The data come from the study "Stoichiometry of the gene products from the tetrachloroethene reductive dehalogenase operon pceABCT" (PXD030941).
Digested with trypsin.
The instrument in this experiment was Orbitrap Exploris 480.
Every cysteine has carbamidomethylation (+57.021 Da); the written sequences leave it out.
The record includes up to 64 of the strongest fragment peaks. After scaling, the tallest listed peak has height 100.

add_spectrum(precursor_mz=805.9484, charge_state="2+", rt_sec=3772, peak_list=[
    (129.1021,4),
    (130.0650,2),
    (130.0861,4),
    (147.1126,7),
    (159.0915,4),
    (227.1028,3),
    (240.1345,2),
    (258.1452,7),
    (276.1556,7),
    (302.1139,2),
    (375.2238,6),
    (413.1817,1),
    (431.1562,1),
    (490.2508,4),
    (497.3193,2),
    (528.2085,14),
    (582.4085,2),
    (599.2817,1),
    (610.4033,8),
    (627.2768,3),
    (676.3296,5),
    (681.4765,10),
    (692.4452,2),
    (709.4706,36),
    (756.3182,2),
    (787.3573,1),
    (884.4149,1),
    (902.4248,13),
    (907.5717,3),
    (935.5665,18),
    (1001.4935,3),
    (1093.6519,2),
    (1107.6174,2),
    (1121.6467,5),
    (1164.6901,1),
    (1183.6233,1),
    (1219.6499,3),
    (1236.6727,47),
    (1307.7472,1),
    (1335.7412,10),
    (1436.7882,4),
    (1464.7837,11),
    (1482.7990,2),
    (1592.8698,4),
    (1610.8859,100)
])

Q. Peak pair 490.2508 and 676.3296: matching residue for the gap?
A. The gap amounts to 186.0788; the matching residue is tryptophan (W) at residue mass 186.0793.

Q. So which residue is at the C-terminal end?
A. Lysine [K].

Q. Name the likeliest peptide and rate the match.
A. RGIAVIVPEWDVEK (firm, 99%)

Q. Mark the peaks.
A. [(147.1126, "y1 +K"), (276.1556, "y2 +E"), (375.2238, "y3 +V"), (490.2508, "y4 +D"), (676.3296, "y5 +W"), (902.4248, "y7 +PE"), (1001.4935, "y8 +V"), (497.3193, "b5"), (610.4033, "b6 +I"), (709.4706, "b7 +V"), (935.5665, "b9 +PE"), (1121.6467, "b10 +W"), (1236.6727, "b11 +D"), (1335.7412, "b12 +V"), (1464.7837, "b13 +E"), (129.1021, "y1-H2O"), (130.0861, "y1-NH3"), (258.1452, "y2-H2O"), (787.3573, "y6-H2O"), (884.4149, "y7-H2O"), (1436.7882, "y13-H2O"), (692.4452, "b7-NH3"), (1219.6499, "b11-NH3"), (582.4085, "a6"), (681.4765, "a7"), (907.5717, "a9"), (1093.6519, "a10"), (1307.7472, "a12"), (1610.8859, "parent"), (227.1028, "internal PE"), (302.1139, "internal WD"), (413.1817, "internal PEW"), (431.1562, "internal EWD"), (528.2085, "internal PEWD"), (627.2768, "internal PEWDV"), (756.3182, "internal PEWDVE"), (159.0915, "immonium W")]

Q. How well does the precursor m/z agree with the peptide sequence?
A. A theoretical m/z of 805.9487 puts the error at -0.3 ppm.

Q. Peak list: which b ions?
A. b5, b6, b7, b9, b10, b11, b12 and b13.

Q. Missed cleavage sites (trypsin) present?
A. The chain stayed uncut after R1, which makes 1.

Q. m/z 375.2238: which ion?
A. Identity of m/z 375.2238: y3 - the last 3 residues (VEK), charge 1+.